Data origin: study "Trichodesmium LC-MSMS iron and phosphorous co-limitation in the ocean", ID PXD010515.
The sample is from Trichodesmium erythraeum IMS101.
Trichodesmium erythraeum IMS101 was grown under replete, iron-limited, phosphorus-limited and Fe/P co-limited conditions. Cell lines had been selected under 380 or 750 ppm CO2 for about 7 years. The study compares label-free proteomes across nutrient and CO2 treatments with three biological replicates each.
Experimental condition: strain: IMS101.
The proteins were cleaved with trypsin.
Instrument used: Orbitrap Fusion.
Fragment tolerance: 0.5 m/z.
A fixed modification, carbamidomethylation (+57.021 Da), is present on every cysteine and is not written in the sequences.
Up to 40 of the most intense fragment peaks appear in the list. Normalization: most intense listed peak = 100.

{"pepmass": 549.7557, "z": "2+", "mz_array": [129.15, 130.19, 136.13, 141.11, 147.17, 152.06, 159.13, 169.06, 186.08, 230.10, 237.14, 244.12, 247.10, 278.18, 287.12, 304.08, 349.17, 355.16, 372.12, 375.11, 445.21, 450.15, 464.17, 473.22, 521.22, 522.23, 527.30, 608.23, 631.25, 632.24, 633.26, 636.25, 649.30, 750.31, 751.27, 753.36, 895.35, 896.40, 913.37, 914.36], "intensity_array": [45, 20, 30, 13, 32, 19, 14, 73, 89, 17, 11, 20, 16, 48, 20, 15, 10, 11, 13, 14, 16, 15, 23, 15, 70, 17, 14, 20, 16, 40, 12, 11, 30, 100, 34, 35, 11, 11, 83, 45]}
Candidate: GQYTQGWMK (almost certain)
Modified residues: none
Chemical formula: C49H71N13O14S
Calculated mass: 1097.4964 Da
Precursor error: +0.4 ppm
Explained intensity: 73%
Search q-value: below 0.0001
Protein's organism: Trichodesmium erythraeum
Neutral mass: 1097.497 Da
Fragment ions:
| m/z | ion |
|---|---|
| 750.31 | y6+ |
| 186.08 | b2+ |
| 913.37 | y7+ |
| 169.06 | b2-NH3+ |
| 521.22 | y4+ |
| 278.18 | y2+ |
| 914.36 | y7+ isotope |
| 129.15 | y1-H2O+ |
| 632.24 | y5-NH3+ |
| 751.27 | y6+ isotope |
| 147.17 | y1+ |
| 649.30 | y5+ |
| 136.13 | imm(Y) |
| 464.17 | y3+ |
| 522.23 | y4+ isotope |
| 631.25 | y5-H2O+ |
| 450.15 | b4+ |
| 159.13 | imm(W) |
| 633.26 | y5-NH3+ isotope |
| 895.35 | y7-H2O+ |
| 349.17 | b3+ |